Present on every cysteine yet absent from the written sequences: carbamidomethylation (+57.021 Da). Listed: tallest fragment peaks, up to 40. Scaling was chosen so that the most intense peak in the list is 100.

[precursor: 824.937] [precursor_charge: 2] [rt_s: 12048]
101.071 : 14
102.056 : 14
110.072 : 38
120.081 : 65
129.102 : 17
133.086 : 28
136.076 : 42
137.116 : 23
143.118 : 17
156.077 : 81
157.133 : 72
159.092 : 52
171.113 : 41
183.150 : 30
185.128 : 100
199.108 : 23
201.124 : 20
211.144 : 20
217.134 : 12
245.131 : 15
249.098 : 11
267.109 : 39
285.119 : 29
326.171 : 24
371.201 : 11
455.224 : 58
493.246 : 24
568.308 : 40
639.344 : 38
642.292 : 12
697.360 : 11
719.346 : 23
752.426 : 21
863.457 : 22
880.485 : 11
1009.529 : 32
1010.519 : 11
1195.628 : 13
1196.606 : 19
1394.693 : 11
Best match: ALAPTWEQLALGLEH
Assignment confidence: 0.99
PTMs: none
Observed mass: 1647.859 Da
Peak assignments: 156.077 y1, 285.119 y2, 455.224 y4, 568.308 y5, 639.344 y6, 752.426 y7, 880.485 y8, 1009.529 y9, 697.360 y12^2, 185.128 b2, 1010.519 b9, 267.109 y2-H2O, 863.457 y8-NH3, 157.133 a2, 143.118 int. LG-CO, 171.113 int. LG, 199.108 int. PT, 101.071 imm(Q), 102.056 imm(E), 110.072 imm(H), 159.092 imm(W)

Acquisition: The sample was taken from Homo sapiens. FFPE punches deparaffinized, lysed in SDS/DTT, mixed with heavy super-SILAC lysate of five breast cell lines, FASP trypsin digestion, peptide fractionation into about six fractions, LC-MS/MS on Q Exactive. Experimental condition: material: breast tumour tissue (FFPE) spiked with super-SILAC mix. Precursors were fragmented using HCD.